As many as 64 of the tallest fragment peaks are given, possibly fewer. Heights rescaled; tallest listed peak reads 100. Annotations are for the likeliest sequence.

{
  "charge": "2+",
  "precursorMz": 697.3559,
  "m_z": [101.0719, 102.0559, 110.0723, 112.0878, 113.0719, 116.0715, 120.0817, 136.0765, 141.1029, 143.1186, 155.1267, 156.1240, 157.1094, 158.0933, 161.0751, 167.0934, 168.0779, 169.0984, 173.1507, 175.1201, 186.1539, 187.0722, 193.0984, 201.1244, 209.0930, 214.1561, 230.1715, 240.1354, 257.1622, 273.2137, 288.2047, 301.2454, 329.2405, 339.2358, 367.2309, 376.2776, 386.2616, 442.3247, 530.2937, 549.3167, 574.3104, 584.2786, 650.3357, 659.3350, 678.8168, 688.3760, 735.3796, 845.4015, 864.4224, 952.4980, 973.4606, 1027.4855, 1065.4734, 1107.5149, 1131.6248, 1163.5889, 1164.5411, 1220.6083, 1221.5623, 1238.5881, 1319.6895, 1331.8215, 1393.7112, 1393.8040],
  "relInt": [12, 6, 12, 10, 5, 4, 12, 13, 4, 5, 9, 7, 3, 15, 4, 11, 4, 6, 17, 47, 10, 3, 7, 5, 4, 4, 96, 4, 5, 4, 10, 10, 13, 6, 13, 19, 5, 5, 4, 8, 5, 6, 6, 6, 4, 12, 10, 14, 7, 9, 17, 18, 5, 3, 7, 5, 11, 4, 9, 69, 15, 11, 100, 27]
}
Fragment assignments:
* 101.07 = immonium Q
* 102.06 = immonium E
* 110.07 = immonium H
* 112.09 = immonium R-NH3
* 120.08 = immonium F
* 136.08 = immonium Y
* 157.11 = y1-H2O
* 158.09 = y1-NH3
* 175.12 = y1
* 230.17 = whole tag
* 257.16 = y2-NH3
* 339.24 = a1
* 367.23 = b1
* 530.29 = b2
* 549.32 = y4
* 659.34 = b3
* 735.38 = y6
* 845.40 = b5
* 864.42 = y7
* 973.46 = b6
* 1027.49 = y8
* 1393.71 = p
Best match: [TMT6plex]-HYEGEQFVR - near certain, 99%
Share of listed intensity explained: 53%; Cleavages seen: 6 of 8; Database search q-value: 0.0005; Source protein: N-acetyl-gamma-glutamyl-phosphate reductase (argC1, Q0KF49); Organism: Cupriavidus necator; Neutral mass: 1392.697 Da; Residues the ladder does not order: G4-E5, F7-V8

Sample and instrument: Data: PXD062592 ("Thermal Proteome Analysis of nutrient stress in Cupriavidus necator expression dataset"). The sample comes from Cupriavidus necator H16. Sample conditions: strain: H16; material: cells. The proteins underwent trypsin digestion. Measured on Q Exactive. Processing: isotope clusters collapsed and converted to charge 1; other peaks left as measured.